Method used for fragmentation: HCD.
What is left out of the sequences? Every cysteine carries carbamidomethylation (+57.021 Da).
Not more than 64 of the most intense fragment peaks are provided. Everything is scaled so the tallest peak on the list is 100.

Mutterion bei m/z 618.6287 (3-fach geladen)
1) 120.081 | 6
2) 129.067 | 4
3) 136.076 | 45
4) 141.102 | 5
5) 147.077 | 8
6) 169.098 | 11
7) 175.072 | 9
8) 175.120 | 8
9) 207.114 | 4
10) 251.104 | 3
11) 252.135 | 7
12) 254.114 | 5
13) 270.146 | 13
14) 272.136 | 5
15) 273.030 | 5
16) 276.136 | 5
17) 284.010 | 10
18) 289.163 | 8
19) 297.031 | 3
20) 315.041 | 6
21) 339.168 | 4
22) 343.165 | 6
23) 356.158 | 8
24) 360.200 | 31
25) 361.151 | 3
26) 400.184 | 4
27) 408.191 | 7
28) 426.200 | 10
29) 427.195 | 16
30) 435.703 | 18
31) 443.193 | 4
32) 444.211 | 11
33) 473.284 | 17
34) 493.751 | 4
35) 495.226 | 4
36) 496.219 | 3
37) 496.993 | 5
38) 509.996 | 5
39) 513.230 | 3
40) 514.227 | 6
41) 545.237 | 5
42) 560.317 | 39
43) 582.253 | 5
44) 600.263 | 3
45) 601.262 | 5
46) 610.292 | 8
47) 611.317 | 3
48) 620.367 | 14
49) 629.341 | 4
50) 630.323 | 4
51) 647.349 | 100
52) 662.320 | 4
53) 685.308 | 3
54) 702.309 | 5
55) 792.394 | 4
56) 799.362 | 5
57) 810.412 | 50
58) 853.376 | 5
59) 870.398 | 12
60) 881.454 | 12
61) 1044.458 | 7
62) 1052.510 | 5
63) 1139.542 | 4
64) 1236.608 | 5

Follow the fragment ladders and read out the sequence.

The precursor's neutral mass is 1852.864 Da, given m/z 618.6287 and charge 3+.

y ladder (C-terminus first), start = water + proton (19.018):
y1 175.120: +156.102 = R
y2 289.163: +114.043 = N
y3 360.200: +71.037 = A
y4 473.284: +113.084 = L/I
y5 560.317: +87.033 = S
y6 647.349: +87.032 = S
y7 810.412: +163.063 = Y
y8 881.454: +71.042 = A
y10 1052.510: +171.056 = a gap consistent with G + N
y11 1139.542: +87.032 = S
y12 1236.608: +97.066 = P
Subtracting the last y ion from MH+: 617.26 = a gap, not read here

b ladder, read from the N-terminal end, beginning with a proton (1.007):
b2 175.072: +174.065 = tentatively S + S
b4 343.165: +168.093 = a gap consistent with A + P
b5 444.211: +101.046 = T
b ion 1044.458: +600.247 = a gap, not read here

Joining the ladders at b 444.211 and y 1236.608: 174.06 = tentatively S + S

Together the steps give [174.065][168.093]T[174.06]PS[171.056]AYSSLANR, with each open stretch written as its mass. Each L may be isoleucine.

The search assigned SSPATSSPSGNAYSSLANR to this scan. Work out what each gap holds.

- SS: calculated 174.064, observed 174.065
- PA: calculated 168.090, observed 168.093
- SS: calculated 174.064, observed 174.06
- GN: calculated 171.064, observed 171.056
Whole peptide: calculated 1852.855 Da, measured 1852.864.

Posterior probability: 99%
Fragment assignments:
y6 647.35
y7 810.41
Y immonium 136.08
y5 560.32
y3 360.20
y4 473.28
int(PSGNA) 427.20
int(PAT) 270.15
y8 881.45
int(PA) 169.10
b5 444.21
b5-H2O 426.20
b2 175.07
a2 147.08
y1 175.12
y2 289.16
y12-NH3 2+ 610.29
int(PSGN) 356.16
b12 1044.46
int(PAT-H2O) 252.14
b4 343.17
b3-H2O 254.11
int(PA-CO) 141.10
y12 1236.61
y2-NH3 272.14
y10 1052.51
y6-H2O 629.34
y13 2+ 662.32
y11 1139.54
y6-NH3 630.32
b7-H2O 600.26
b6-H2O 513.23
int(YS) 251.10